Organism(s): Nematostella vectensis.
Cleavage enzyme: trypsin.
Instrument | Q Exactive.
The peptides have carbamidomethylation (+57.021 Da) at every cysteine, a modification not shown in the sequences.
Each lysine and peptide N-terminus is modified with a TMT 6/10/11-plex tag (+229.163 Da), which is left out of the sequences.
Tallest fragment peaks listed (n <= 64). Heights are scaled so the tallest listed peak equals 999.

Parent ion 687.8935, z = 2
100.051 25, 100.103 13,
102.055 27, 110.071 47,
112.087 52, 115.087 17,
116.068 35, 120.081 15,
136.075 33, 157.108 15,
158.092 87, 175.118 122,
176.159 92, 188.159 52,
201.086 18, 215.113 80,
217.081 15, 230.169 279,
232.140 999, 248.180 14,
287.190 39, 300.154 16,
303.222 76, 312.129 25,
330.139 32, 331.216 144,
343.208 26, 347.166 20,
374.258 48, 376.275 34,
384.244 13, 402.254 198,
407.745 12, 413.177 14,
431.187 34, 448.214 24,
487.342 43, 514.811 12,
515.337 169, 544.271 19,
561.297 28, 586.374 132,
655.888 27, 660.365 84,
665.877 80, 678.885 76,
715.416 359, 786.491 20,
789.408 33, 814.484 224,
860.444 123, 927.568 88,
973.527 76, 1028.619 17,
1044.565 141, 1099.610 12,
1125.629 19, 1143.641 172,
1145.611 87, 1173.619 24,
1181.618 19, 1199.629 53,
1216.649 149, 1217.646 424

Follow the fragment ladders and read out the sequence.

With a charge of 2+, the precursor at m/z 687.8935 amounts to 1373.772 Da as a neutral molecule.

We read the y series from the C-terminus, starting from water plus a proton (19.018):
y1 175.118: +156.100 = R
y2 232.140: +57.022 = G
y3 347.166: +115.026 = D
y4 448.214: +101.048 = T
y5 561.297: +113.083 = L/I
y6 660.365: +99.068 = V
y7 789.408: +129.043 = E
y8 860.444: +71.036 = A
y9 973.527: +113.083 = L/I
y10 1044.565: +71.038 = A
Subtracting the last y ion from MH+: 330.21 = T with the terminal +229.16

b series, read from the N-terminus, starting from a proton (1.007):
b1 331.216: +330.209 = T with the terminal +229.16
b2 402.254: +71.038 = A
b3 515.337: +113.083 = L/I
b4 586.374: +71.037 = A
b5 715.416: +129.042 = E
b6 814.484: +99.068 = V
b7 927.568: +113.084 = L/I
b8 1028.619: +101.051 = T
b9 1143.641: +115.022 = D
Gap from the last b ion to MH+ - H2O: 213.13 = a gap that may be G + R, or N + V (this step gives no order)

The matching peptide is TAIAEVLTDGR; 1373.772 Da is its calculated mass. The ladders do not distinguish L from I.

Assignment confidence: high
Labelled peaks:
* 175.118 = y1
* 232.140 = y2
* 347.166 = y3
* 448.214 = y4
* 561.297 = y5
* 660.365 = y6
* 789.408 = y7
* 860.444 = y8
* 973.527 = y9
* 1044.565 = y10
* 331.216 = b1
* 402.254 = b2
* 515.337 = b3
* 586.374 = b4
* 715.416 = b5
* 814.484 = b6
* 927.568 = b7
* 1028.619 = b8
* 1143.641 = b9
* 157.108 = y1-H2O
* 158.092 = y1-NH3
* 215.113 = y2-NH3
* 330.139 = y3-NH3
* 431.187 = y4-NH3
* 544.271 = y5-NH3
* 384.244 = b2-H2O
* 1125.629 = b9-H2O
* 303.222 = a1
* 374.258 = a2
* 487.342 = a3
* 786.491 = a6
* 678.885 = prec-H2O^2
* 201.086 = AE internal
* 217.081 = TD internal
* 300.154 = AEV internal
* 102.055 = E immonium
* 112.087 = R-NH3 immonium
* 230.169 = whole tag